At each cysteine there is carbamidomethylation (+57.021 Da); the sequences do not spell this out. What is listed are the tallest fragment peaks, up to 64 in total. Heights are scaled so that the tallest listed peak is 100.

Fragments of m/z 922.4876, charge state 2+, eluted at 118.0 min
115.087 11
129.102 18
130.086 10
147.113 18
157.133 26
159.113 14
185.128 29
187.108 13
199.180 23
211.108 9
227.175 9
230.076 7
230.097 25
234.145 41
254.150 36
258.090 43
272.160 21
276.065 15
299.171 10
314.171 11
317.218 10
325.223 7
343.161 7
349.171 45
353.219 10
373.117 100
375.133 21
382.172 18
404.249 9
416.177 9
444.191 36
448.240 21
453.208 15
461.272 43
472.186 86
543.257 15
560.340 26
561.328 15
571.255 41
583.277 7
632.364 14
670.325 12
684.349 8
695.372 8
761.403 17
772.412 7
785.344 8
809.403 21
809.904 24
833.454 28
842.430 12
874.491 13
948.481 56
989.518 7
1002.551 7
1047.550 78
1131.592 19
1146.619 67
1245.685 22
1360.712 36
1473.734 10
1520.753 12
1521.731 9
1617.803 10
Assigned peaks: 147.113 y1 | 317.218 y3 | 404.249 y4 | 461.272 y5 | 560.340 y6 | 833.454 y8 | 948.481 y9 | 1047.550 y10 | 1146.619 y11 | 1245.685 y12 | 1360.712 y13 | 1520.753 y14 | 1617.803 y15 | 809.403 y15++ | 227.175 b2 | 129.102 y1-H2O | 130.086 y1-NH3 | 199.180 a2 | 314.171 internal DVV | 373.117 internal PCD | 375.133 internal CDV | 472.186 internal PCDV | 571.255 internal PCDVV | 670.325 internal PCDVVV | 809.904 y15++ 13C
Assignment: ILPCDVVVDCIVGSGLK (confidence 99%)
Modifications: only the fixed ones
Elemental formula: C80H138N20O25S2
Theoretical neutral mass: 1842.9583 Da
Mass error: +1.2 ppm
Matched intensity: 55%
Bonds covered: 13 of 16
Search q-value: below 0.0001
Species: Helicobacter cinaedi
Measured neutral mass: 1842.961 Da
Order not fixed by the main ion series: C10-I11, G15-L16

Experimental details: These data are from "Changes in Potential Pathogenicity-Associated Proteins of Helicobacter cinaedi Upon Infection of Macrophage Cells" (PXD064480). The analysed material came from Helicobacter cinaedi CCUG 18818 = ATCC BAA-847. Proteome of Helicobacter cinaedi strain BAA-847 was profiled under standard culture conditions and after 24 h infection of M1-type macrophages derived from donor blood, to find proteins linked to pathogenicity and foam cell formation. Sample conditions: strain: ATCC BAA-847. Protease used: trypsin. The peptides were measured on Q Exactive HF.